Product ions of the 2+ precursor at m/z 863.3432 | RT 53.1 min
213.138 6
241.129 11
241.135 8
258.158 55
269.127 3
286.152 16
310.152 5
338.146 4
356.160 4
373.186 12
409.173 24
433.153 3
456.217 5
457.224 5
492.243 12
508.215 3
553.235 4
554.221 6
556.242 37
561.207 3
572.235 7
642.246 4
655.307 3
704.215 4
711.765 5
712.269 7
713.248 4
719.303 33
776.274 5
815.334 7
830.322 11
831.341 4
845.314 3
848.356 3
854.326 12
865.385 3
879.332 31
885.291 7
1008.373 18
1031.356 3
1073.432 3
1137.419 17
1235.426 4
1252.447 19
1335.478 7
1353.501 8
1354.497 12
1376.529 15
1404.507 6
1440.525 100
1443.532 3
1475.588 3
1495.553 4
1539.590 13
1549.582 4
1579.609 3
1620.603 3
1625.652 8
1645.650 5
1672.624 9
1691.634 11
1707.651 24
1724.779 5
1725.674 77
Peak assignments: y3 +M[Oxidation]DK at 409.173, y4 +F at 556.242, y5 +Y at 719.303, y6 +C[Carbamidomethyl] at 879.332, y7 +E at 1008.373, y8 +E at 1137.419, y9 +D at 1252.447, y10 +T at 1353.501, y11 +S at 1440.525, y12 +V at 1539.590, b2 +WV at 286.152, b3 +S at 373.186, y4-CH4SO at 492.243, y5-CH4SO at 655.307, y6-CH4SO at 815.334, y9-NH3 at 1235.426, y10-H2O at 1335.478, y11-CH4SO at 1376.529, y11-H2O++ at 711.765, y12-CH4SO at 1475.588, b4-H2O at 456.217, a2 at 258.158, parent-CH4SO++ at 831.341, parent-H2O++ at 854.326, parent at 1725.674, int STDE at 433.153, y11-H2O++ isotope at 712.269, y10 isotope at 1354.497
ID: WVSTDEEC[Carbamidomethyl]YFM[Oxidation]DK
Reliability: very strong
Lower-ranked matches: nothing close
Share of listed intensity explained: 73% | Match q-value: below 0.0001 | Residues whose order the peaks leave open: M11-K13

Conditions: Protease: trypsin. Spectra from timsTOF Pro.